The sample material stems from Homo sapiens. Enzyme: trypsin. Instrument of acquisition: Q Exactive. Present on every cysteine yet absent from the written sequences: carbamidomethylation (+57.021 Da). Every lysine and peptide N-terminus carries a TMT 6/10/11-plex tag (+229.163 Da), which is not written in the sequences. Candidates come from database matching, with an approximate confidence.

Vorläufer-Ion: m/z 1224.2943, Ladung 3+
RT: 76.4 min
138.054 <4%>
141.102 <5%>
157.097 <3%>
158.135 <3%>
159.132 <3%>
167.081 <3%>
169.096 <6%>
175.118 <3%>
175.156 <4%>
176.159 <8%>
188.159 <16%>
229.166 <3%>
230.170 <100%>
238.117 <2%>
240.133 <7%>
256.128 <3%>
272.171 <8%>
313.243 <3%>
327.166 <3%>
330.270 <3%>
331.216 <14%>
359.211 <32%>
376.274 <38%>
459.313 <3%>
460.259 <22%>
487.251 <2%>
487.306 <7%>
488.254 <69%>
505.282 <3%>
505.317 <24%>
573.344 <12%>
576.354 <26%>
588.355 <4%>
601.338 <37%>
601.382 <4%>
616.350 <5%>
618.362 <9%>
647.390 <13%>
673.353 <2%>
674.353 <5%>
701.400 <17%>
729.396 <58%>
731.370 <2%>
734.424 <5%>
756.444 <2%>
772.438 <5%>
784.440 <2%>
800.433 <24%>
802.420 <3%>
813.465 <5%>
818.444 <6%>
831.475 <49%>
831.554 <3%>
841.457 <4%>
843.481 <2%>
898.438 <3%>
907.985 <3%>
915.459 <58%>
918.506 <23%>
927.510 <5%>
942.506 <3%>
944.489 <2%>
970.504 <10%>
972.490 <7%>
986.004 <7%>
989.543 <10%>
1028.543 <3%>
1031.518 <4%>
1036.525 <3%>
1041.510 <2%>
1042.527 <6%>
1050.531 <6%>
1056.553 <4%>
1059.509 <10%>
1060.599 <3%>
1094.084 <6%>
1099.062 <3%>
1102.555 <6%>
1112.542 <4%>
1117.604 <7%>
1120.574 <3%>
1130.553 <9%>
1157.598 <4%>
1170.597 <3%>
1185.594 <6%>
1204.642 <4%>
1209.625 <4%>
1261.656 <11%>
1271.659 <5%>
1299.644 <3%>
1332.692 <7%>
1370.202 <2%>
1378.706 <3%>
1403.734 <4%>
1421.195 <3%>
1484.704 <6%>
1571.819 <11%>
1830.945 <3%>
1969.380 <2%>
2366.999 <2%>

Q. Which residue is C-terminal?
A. K (lysine).

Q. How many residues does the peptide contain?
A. Its length is 32 residues.

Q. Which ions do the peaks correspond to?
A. 376.27 (y1), 505.32 (y2), 576.35 (y3), 647.39 (y4), 734.42 (y5), 831.48 (y6), 918.51 (y7), 989.54 (y8), 1117.60 (y10), 1204.64 (y11), 1261.66 (y12), 1332.69 (y13), 1403.73 (y14), 1571.82 (y16), 1094.08 (y19 2+), 1378.71 (y26 2+), 359.21 (b1), 488.25 (b2), 601.34 (b3), 729.40 (b4), 800.43 (b5), 915.46 (b6), 1059.51 (b8), 1130.55 (b9), 1484.70 (b13), 986.00 (b15 2+), 1050.53 (b16 2+), 487.31 (y2-H2O), 813.47 (y6-H2O), 1370.20 (y26-NH3 2+), 898.44 (b6-NH3), 1041.51 (b8-H2O), 1112.54 (b9-H2O), 331.22 (a1), 460.26 (a2), 573.34 (a3), 701.40 (a4), 772.44 (a5), 1031.52 (a8), 1102.56 (a9), 141.10 (int AP-CO), 169.10 (int AP), 238.12 (int SAP-H2O), 240.13 (int APA), 256.13 (int SAP), 327.17 (int SAPA), 616.35 (int KEE), 841.46 (int PAADKE), 230.17 (whole tag)

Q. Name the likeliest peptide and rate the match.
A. EELQAN[Deamidated]GSAPAADKEEPAAAGSGAASPSAAEK [99%]

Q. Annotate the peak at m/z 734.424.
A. The peak at m/z 734.424 is the ion y5, which here means the last 5 residues (SAAEK), charge 1+.

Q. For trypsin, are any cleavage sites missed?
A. Uncut after K14; total 1.

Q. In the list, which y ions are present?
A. y1, y2, y3, y4, y5, y6, y7, y8, y10, y11, y12, y13, y14, y16, y19 and y26.

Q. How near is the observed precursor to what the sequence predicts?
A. The calculated m/z comes out at 1224.2932, for an error of +0.9 ppm.